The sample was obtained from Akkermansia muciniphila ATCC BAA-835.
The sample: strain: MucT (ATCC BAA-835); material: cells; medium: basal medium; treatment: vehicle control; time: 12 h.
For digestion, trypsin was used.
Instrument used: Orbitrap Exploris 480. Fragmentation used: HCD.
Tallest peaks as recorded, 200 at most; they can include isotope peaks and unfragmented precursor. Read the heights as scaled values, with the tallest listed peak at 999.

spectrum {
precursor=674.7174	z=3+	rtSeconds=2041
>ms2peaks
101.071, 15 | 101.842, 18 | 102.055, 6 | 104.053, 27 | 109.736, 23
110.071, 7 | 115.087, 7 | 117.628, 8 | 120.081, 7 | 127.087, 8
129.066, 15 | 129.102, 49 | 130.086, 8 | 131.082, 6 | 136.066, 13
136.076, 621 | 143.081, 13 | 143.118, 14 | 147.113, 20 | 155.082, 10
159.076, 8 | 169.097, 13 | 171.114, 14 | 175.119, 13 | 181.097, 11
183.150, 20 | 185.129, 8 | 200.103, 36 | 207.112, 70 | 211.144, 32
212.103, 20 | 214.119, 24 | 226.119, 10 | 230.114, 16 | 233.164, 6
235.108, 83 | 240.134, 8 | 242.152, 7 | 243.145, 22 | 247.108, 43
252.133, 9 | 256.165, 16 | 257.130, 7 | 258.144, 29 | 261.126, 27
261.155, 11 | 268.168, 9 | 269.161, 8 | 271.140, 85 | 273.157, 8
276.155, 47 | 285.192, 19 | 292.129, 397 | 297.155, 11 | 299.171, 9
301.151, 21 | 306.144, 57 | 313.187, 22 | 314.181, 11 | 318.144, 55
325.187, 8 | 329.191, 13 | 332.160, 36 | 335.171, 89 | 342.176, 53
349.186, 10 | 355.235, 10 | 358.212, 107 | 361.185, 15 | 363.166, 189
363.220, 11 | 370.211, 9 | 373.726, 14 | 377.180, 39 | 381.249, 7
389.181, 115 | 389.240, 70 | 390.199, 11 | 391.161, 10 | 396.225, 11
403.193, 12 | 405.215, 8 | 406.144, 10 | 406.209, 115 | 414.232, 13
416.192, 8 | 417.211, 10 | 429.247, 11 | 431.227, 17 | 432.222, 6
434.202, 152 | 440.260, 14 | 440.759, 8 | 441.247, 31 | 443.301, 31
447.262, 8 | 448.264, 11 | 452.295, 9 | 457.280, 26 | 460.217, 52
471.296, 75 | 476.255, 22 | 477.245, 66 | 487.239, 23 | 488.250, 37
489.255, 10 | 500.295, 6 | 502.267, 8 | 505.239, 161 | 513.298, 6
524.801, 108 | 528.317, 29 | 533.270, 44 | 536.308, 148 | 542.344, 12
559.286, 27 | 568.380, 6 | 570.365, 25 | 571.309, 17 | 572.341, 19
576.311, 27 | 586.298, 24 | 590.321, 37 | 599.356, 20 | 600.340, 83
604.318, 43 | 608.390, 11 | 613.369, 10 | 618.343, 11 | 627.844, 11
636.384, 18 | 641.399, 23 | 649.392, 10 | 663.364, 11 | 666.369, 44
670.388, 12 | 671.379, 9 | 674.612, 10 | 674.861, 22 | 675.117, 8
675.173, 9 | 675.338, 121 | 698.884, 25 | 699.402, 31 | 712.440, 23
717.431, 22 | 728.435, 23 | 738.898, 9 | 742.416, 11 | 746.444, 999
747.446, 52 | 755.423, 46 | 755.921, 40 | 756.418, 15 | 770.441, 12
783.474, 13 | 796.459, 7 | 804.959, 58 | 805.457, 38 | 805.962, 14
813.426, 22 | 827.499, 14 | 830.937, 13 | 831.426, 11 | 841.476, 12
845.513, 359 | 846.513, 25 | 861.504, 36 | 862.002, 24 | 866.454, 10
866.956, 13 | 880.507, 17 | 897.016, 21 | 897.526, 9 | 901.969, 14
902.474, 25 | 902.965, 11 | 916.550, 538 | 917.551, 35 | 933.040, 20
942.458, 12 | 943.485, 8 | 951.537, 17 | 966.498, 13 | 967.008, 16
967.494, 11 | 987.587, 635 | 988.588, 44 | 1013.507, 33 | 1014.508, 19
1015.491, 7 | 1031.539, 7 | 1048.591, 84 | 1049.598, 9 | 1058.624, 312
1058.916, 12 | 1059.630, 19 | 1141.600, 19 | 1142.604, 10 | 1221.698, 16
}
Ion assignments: y1 = 175.119 | y7 = 813.426 | y8 = 942.458 | y9 = 1013.507 | y10 = 1141.600 | y10(2+) = 571.309 | y11(2+) = 627.844 | y12(2+) = 663.364 | y13(2+) = 698.884 | y14(2+) = 755.423 | y15(2+) = 804.959 | y16(2+) = 861.504 | y17(2+) = 897.016 | b2 = 159.076 | b3 = 230.114 | b4 = 301.151 | b5 = 414.232 | b6 = 513.298 | y15-NH3(2+) = 796.459 | b3-H2O = 212.103 | b5-H2O = 396.225 | a2 = 131.082 | a4 = 273.157 | Imm-E = 102.055 | y14(2+)+i = 755.921 | y14(2+)+2i = 756.418 | y15(2+)+i = 805.457 | y15(2+)+2i = 805.962 | y16(2+)+i = 862.002 | y9+i = 1014.508 | y10+i = 1142.604
Putative IDs:
* ASAALVLAALKAEGTTEIHR (highly likely)
Modified residues: none
Molecular formula: C88H152N26O28
Monoisotopic mass: 2021.1269 Da
Explained intensity: 7%
Cleavages seen: 13 of 19
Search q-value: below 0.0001
Neutral mass: 2021.130 Da
Order not shown by the fragments: A1-S2, G14-H19
Probably co-isolated: GAYAAAVPIFIEK/2 at m/z 675.38, with b2 = 129.066 | y1 = 147.113 | y2 = 276.155 | b3 = 292.129 | b4 = 363.166 | y3 = 389.240 | b5 = 434.202 | b6 = 505.239 | y4 = 536.308 | y5 = 649.392 | y6 = 746.444 | y7 = 845.513 | y8 = 916.550 | y9 = 987.587 | y10 = 1058.624 | y11 = 1221.698